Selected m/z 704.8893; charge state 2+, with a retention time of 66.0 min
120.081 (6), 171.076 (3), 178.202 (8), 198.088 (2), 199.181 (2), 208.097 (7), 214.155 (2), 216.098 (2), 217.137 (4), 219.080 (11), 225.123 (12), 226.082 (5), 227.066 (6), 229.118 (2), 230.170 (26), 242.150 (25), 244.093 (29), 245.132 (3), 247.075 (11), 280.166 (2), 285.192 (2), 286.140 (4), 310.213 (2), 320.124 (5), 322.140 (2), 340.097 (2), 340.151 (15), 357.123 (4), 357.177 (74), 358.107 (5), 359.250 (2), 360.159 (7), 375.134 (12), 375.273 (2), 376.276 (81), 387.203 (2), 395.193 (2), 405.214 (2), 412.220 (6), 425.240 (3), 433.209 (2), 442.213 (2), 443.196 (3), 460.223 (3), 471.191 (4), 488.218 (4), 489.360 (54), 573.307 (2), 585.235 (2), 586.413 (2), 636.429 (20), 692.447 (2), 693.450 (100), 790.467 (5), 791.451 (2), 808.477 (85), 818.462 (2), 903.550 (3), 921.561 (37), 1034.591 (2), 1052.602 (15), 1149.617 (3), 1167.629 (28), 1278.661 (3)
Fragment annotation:
| m/z | ion |
|---|---|
| 376.276 | y_1 +K(+229.16) |
| 489.360 | y_2 +I |
| 636.429 | y_3 +F |
| 693.450 | y_4 +G |
| 808.477 | y_5 +D |
| 921.561 | y_6 +L |
| 1052.602 | y_7 +M |
| 1167.629 | y_8 +D |
| 242.150 | b_2 +LQ |
| 357.177 | b_3 +D |
| 488.218 | b_4 +M |
| 359.250 | y_1-NH3 |
| 790.467 | y_5-H2O |
| 791.451 | y_5-NH3 |
| 903.550 | y_6-H2O |
| 1034.591 | y_7-H2O |
| 1149.617 | y_8-H2O |
| 1278.661 | y_9-NH3 |
| 225.123 | b_2-NH3 |
| 340.151 | b_3-NH3 |
| 471.191 | b_4-NH3 |
| 214.155 | a_2 |
| 460.223 | a_4 |
| 216.098 | QD-CO internal |
| 217.137 | ML-CO internal |
| 219.080 | DM-CO internal |
| 229.118 | LD internal |
| 244.093 | QD internal |
| 245.132 | ML internal |
| 247.075 | DM internal |
| 286.140 | LDG internal |
| 320.124 | DGF internal |
| 360.159 | DML internal |
| 375.134 | QDM internal |
| 433.209 | LDGF internal |
| 120.081 | immonium F |
| 230.170 | intact tag |
Interpretation: LQDMLDGFIK(+229.16)
Estimated confidence: 0.99
Competing matches: -
Theoretical neutral mass: 1407.7635 Da | Explained intensity: 90% | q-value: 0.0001 | From protein: Eukaryotic translation initiation factor 5 (Eif5, P59325) | Protein's organism: Mus musculus | Order not fixed by the main ion series: L1-Q2

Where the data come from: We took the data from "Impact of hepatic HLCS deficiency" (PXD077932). Taxonomy: Mus musculus. Conditions of this sample: run type: fraction series; material: liver; genotype: Hlcs floxed; time: 24 h fasted; tmt mix: eGFP-injected control and iCre-injected Hlcs liver knockout; fraction: 4. Digest: trypsin. Instrument: Orbitrap Fusion Lumos (fragmentation by HCD).